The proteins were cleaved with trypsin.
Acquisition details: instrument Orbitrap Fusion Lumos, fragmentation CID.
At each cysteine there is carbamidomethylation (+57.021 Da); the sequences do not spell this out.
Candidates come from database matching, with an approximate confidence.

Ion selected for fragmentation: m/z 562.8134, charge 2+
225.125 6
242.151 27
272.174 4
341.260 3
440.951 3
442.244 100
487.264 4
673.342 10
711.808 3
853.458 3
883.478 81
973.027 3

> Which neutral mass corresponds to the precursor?
1123.612 Da. Working: subtract the proton mass 1.00728 from the m/z, then multiply by 2.

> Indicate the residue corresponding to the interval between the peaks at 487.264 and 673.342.
A gap of 186.078 fits tryptophan (W), residue mass 186.079.

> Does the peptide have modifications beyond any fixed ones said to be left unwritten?
No, none.

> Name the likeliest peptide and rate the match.
1. LQPIWSQPR (99%)

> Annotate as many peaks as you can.
272.174 -> y2, 487.264 -> y4, 673.342 -> y5, 883.478 -> y7, 442.244 -> y7^2, 242.151 -> b2, 853.458 -> b7, 225.125 -> b2-17

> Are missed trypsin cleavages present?
No missed sites.

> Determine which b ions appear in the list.
b2 and b7.

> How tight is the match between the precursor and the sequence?
Calculated m/z: 562.8142; error: -1.4 ppm.

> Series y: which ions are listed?
y2, y4, y5 and y7.